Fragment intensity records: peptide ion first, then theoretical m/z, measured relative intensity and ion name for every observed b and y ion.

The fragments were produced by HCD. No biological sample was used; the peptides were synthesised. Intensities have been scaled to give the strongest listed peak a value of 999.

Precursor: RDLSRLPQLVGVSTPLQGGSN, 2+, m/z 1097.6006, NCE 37
133.061	166	y1
220.093	121	y2
272.135	999	b2
277.114	45	y3
334.136	61	y4
385.219	61	b3
462.194	272	y5
472.251	106	b4
575.278	61	y6
589.854	61	b10++
618.365	242	b11++
628.353	212	b5
667.899	121	b12++
672.331	636	y7
711.415	151	b13++
741.437	91	b6
761.939	106	b14++
773.379	91	y8
810.465	76	b15++
867.007	151	b16++
931.036	166	b17++
959.547	61	b18++
988.058	91	b19++
1031.574	227	b20++
1079.632	76	b9
1178.700	61	b10
1923.066	45	y19

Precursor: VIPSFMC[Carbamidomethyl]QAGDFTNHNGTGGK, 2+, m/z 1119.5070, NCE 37
147.113	155	y1
204.134	133	y2
213.160	333	b2
261.156	488	y3
362.203	200	y4
419.225	644	y5
533.268	999	y6
670.327	821	y7
675.353	133	b6
782.334	178	y15++
784.370	422	y8
885.417	555	y9
1013.431	178	y19++
1032.486	710	y10
1147.513	178	y11
1204.534	799	y12
1275.571	666	y13
1403.630	178	y14
1563.661	488	y15

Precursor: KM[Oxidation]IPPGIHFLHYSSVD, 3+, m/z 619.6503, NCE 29
134.045	636	y1
195.114	61	b3++
233.113	394	y2
276.138	136	b2
389.222	394	b3
407.177	45	y4
445.749	363	b8++
486.274	106	b4
519.284	121	b9++
552.759	166	y9++
575.826	151	b10++
640.349	227	b6
644.355	999	b11++
686.338	91	y12++
707.299	106	y6
725.887	288	b12++
734.865	590	y13++
753.433	363	b7
769.403	257	b13++
791.407	121	y14++
812.919	394	b14++
820.384	61	y7
862.453	121	b15++
864.924	61	y15++
967.452	166	y8
1104.511	91	y9

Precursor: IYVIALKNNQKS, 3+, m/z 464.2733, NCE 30
106.050	158	y1
234.145	210	y2
277.155	771	b2
359.696	88	y6++
362.203	35	y3
376.223	228	b3
416.238	140	y7++
451.756	666	y8++
476.246	70	y4
508.298	894	y9++
557.833	999	y10++
560.344	53	b5
590.289	263	y5
639.364	561	y11++
643.385	35	b11++
718.384	368	y6
831.468	333	y7
902.505	806	y8
1015.589	245	y9

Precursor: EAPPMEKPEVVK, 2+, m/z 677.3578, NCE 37
147.113	340	y1
201.087	150	b2
246.181	250	y2
345.250	80	y3
474.292	20	y4
480.265	80	y8++
528.792	729	y9++
571.345	549	y5
577.318	999	y10++
699.440	150	y6
828.483	170	y7
959.523	210	y8
1056.576	559	y9
1153.629	90	y10

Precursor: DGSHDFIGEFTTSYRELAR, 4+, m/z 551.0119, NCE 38
175.119	539	y1
246.156	100	y2
359.240	50	y3
397.147	260	b4
447.743	220	y7++
488.283	140	y4
498.267	549	y8++
512.174	659	b5
548.791	929	y9++
622.325	999	y10++
659.242	649	b6
686.846	200	y11++
715.357	829	y12++
772.326	110	b7
829.348	140	b8
958.390	130	b9

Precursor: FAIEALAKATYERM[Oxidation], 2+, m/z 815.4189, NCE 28
166.053	150	y1
219.113	210	b2
322.154	70	y2
332.197	190	b3
461.239	999	b4
532.277	450	b5
549.784	60	y9++
585.303	210	y10++
614.260	110	y4
645.361	250	b6
649.824	220	y11++
706.366	430	y12++
715.308	270	y5
716.398	110	b7
732.896	280	b13++
741.885	250	y13++
786.345	619	y6
914.440	609	y7
985.477	599	y8
1098.561	310	y9
1169.598	250	y10
1298.641	150	y11

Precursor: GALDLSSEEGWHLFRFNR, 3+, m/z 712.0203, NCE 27
129.066	50	b2
175.119	40	y1
242.150	120	b3
357.177	220	b4
426.746	10	y6++
470.261	80	b5
495.275	20	y7++
557.293	20	b6
616.825	100	y9++
681.347	100	y10++
745.868	100	y11++
789.384	400	y12++
832.900	999	y13++
889.442	430	y14++
946.956	599	y15++
1003.498	120	y16++

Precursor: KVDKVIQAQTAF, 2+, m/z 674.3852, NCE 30
166.086	999	y1
237.123	911	y2
338.171	352	y3
343.198	264	b3
441.774	206	b8++
471.293	411	b4
505.803	441	b9++
556.327	587	b10++
570.361	646	b5
591.846	617	b11++
683.445	617	b6
811.504	617	b7
882.541	617	b8
1010.599	617	b9
1111.647	235	b10